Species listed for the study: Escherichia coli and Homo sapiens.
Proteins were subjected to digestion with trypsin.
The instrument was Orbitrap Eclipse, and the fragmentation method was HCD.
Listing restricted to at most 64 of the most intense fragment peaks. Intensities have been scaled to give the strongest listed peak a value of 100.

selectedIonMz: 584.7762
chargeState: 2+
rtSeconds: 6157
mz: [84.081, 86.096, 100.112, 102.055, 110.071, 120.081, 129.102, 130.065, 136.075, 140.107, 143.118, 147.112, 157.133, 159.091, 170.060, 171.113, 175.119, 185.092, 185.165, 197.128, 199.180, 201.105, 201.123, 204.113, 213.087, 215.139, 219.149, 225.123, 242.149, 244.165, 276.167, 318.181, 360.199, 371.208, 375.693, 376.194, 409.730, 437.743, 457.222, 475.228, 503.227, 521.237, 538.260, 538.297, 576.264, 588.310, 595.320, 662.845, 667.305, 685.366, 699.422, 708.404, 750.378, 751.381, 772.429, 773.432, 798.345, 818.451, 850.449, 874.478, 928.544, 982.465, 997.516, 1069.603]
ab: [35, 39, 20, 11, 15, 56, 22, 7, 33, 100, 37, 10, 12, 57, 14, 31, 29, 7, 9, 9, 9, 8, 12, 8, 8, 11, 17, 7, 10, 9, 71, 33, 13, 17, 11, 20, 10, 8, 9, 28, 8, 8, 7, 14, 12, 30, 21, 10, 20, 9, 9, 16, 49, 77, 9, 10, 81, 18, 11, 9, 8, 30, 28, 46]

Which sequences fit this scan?
1. WK[Propionyl]MEFDTR [0.90]

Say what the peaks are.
{"imm. E": 102.055, "imm. F": 120.081, "imm. W": 159.091, "y1": 175.119, "y2": 276.167, "b2": 371.208, "y4-NH3": 521.237, "y4": 538.260, "prec-NH3++": 576.264, "y5": 667.305, "y6": 798.345, "y7": 982.465}

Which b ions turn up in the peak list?
b2.

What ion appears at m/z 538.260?
m/z 538.260 is identified as y4, representing the last 4 residues (FDTR), charge 1+.

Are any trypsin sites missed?
It has none.

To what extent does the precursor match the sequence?
The expected m/z is 584.7764, making the error -0.4 ppm.